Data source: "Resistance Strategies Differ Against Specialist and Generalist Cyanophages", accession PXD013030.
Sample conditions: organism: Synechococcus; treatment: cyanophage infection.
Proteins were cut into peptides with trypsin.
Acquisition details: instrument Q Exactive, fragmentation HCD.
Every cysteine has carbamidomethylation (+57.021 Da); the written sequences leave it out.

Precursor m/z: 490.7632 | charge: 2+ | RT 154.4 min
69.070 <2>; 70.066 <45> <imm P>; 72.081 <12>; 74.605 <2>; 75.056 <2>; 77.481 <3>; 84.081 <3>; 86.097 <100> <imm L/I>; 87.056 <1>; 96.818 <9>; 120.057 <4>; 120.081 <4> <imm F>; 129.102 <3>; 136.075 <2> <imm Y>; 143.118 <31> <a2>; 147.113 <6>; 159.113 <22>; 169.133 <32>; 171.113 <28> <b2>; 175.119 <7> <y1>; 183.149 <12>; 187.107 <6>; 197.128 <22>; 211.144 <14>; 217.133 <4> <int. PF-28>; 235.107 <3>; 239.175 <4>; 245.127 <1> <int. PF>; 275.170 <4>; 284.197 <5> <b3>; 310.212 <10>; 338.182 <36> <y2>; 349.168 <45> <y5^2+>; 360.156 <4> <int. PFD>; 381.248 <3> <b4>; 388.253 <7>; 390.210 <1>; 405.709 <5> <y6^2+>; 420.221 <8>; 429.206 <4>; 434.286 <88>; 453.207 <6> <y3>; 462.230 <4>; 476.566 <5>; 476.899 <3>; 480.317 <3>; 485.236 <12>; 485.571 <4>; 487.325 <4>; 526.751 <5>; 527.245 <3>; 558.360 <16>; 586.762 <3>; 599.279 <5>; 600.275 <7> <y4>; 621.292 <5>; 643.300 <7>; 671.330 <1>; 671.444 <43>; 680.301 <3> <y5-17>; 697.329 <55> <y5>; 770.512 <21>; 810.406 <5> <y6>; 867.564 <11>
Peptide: GILPFDYR
Probability: 99%
Mods: none
Molecular formula: C47H69N11O12
Calculated mass: 979.5127 Da
Matched intensity: 48%
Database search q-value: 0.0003
Observed mass: 979.512 Da
Further peaks fit a co-eluting peptide: IPVLAVIGAK [z=2] - y1 147.11, b2 211.14, y3 275.17, b3 310.21, y4 388.25, y5 487.33, y6 558.36, y7 671.44, y8 770.51, y9 867.56